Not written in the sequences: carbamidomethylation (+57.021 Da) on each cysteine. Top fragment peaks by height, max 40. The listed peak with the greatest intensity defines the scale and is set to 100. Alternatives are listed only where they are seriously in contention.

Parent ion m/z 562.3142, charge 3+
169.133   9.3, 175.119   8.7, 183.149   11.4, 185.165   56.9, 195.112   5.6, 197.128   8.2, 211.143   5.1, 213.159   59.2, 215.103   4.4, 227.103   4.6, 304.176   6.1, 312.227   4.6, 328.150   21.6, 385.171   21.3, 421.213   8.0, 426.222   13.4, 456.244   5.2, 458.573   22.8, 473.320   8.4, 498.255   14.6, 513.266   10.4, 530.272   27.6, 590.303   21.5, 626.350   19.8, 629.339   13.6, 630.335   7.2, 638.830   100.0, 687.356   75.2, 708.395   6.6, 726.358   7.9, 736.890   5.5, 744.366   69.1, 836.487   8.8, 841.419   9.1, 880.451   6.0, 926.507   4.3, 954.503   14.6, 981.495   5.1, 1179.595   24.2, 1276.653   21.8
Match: VIVPPPTTYEDAVKR - near certain
Modified residues: none | Calculated mass: 1683.9196 Da | Error: +0.7 ppm | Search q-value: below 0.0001 | Protein match: Peroxiredoxin (aq_858, O67024) | Protein's organism: Aquifex aeolicus | Neutral mass: 1683.921 Da
Peak annotations:
169.133: internal VP-CO
175.119: y1
185.165: a2
195.112: internal PP
197.128: internal VP
213.159: b2
312.227: b3
458.573: y12^3
473.320: y4
590.303: y10^2
638.830: y11^2
687.356: y12^2
736.890: y13^2
880.451: y7
981.495: y8
1179.595: y10
1276.653: y11

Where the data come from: Species sampled: Aquifex aeolicus. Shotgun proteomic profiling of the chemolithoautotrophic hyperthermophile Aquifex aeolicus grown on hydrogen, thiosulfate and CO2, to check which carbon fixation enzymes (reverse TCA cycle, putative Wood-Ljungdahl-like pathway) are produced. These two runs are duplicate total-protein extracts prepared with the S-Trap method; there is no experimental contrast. Conditions of this sample: strain: VF5; material: cells; medium: SME mineral medium with H2/CO2 and thiosulfate; time: late exponential phase; extract: soluble fraction. Digest: trypsin. Instrument used: Q Exactive. Fragmentation used: HCD.